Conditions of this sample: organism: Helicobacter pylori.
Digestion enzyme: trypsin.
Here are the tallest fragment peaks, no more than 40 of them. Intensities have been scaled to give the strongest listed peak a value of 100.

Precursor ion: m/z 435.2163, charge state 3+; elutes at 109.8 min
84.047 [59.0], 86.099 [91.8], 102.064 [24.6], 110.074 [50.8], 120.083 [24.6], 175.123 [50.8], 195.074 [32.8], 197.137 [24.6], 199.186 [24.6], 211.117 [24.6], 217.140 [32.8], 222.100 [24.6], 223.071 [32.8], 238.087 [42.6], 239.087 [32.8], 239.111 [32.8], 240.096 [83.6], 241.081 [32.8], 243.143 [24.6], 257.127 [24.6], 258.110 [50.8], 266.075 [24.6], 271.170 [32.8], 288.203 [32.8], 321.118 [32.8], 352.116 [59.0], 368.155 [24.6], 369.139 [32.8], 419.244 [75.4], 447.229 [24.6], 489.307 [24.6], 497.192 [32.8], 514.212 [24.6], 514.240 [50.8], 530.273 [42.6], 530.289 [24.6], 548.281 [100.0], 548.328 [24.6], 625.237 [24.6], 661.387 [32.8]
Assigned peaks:
y1 175.123
y2 288.203
y3 419.244
y4 548.281
y5 661.387
b2 257.127
y2-NH3 271.170
y4-H2O 530.273
b2-H2O 239.111
b2-NH3 240.096
b3-H2O 368.155
b3-NH3 369.139
b4-H2O 497.192
b5-H2O 625.237
QE internal 258.110
imm E-H2O 84.047
imm L/I 86.099
First choice: QQEEQLEMLR (99%)
PTMs: none
Chemical formula: C53H90N16O20S
Calculated mass: 1302.6238 Da
Mass error: +2.5 ppm
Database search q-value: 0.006
Observed mass: 1302.627 Da
Order not shown by the fragments: E3-Q5